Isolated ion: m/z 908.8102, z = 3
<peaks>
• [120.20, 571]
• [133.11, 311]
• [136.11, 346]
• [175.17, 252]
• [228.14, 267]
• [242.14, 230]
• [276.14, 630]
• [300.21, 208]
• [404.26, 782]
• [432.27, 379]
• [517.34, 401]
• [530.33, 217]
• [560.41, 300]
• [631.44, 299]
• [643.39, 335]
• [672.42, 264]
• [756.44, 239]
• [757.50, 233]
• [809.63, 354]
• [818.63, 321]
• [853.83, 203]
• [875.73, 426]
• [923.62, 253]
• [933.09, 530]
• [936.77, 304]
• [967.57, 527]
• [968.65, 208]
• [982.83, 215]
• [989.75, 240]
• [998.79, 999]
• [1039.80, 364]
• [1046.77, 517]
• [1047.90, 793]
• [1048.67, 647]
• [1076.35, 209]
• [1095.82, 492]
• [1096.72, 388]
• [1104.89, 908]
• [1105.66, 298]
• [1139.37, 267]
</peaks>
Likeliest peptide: FQQIIVMDNGQIIEQGTHAELLAR
ID confidence: 99%
Modifications: none | Formula: C119H194N34O37S | Cleavages seen: 12 of 23 | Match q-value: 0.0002 | Order not fixed by the main ion series: F1-Q2, G10-Q15, G16-T17, A19-A23
Interpreted peaks: {"y18²⁺": 998.79, "y20²⁺": 1104.89, "y19²⁺": 1047.90, "b3": 404.26, "b2": 276.14, "F immonium": 120.20, "y17²⁺": 933.09, "y9": 967.57, "y10 or y20-H2O²⁺": 1095.82, "y16²⁺": 875.73, "b4": 517.34, "y7": 809.63, "y15²⁺": 818.63, "y2-H2O": 228.14, "y6": 672.42, "y1": 175.17, "y18-H2O²⁺": 989.75, "y9 isotope": 968.65}

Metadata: Proteolysis was carried out with trypsin. Fragmentation by HCD; spectra measured on Orbitrap Fusion. Fragment masses are of low resolution, good to about 0.5 m/z.